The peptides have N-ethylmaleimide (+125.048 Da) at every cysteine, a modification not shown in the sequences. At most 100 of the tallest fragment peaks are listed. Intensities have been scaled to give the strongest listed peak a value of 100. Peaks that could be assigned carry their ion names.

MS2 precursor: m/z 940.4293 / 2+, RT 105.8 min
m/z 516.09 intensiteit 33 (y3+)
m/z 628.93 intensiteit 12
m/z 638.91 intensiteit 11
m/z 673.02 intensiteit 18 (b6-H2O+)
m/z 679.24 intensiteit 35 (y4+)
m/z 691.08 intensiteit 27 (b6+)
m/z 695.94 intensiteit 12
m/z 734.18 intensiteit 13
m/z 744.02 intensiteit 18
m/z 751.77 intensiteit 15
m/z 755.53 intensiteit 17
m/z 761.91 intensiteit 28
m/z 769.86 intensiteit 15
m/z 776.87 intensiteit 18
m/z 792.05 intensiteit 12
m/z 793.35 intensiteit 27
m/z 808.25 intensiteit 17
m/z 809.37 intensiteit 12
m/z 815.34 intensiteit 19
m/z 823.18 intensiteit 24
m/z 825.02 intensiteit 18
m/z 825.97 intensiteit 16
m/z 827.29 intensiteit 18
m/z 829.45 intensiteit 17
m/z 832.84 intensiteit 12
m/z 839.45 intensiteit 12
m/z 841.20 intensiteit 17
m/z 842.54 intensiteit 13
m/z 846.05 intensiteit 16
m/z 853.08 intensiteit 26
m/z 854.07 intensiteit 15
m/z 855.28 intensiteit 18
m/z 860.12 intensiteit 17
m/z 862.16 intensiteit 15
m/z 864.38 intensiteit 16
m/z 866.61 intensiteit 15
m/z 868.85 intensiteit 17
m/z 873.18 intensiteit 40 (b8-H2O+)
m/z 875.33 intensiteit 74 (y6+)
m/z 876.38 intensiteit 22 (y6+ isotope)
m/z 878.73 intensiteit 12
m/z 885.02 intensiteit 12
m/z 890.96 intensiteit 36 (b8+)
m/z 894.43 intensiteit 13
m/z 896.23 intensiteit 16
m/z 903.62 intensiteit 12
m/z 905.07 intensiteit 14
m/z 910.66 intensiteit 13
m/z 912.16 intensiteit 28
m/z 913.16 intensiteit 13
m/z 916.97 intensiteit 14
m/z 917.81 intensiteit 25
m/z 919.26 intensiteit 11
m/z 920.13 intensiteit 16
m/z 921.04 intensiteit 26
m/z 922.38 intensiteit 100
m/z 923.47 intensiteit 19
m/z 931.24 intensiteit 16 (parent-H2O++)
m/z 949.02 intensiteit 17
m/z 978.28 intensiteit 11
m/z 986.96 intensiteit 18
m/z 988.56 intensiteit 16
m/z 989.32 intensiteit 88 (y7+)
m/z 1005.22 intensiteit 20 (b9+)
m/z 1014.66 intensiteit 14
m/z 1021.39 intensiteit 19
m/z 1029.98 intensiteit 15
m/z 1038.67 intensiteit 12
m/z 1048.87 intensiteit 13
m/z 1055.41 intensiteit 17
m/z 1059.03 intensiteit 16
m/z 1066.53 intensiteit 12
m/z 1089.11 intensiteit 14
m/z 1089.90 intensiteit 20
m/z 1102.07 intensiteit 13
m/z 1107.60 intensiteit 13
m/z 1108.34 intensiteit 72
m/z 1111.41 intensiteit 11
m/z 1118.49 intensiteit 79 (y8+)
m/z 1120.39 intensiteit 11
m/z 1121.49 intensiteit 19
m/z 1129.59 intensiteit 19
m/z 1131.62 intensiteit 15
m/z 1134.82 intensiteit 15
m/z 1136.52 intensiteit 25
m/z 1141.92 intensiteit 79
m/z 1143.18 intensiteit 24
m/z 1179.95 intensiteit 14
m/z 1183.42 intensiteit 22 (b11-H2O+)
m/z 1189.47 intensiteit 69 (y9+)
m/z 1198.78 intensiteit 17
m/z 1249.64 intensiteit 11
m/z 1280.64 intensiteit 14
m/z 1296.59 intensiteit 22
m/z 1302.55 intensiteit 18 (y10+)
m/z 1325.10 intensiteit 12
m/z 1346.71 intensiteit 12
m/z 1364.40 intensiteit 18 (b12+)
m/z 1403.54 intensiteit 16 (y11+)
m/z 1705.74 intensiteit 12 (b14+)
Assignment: DMTETLAENPVYCLR
How sure: 0.99
Next best: n/a
Formula: C80H126N20O28S2
Precursor error: -2.7 ppm
Intensity explained: 30%
Bonds covered: 9 of 14
Measured neutral mass: 1878.844 Da
Residues whose order the peaks leave open: D1-E4, P10-V11, C13-L14

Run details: Digested with trypsin. Recorded with CID fragmentation (instrument: Orbitrap Fusion Lumos). MS2 resolution: low (0.5 m/z tolerance).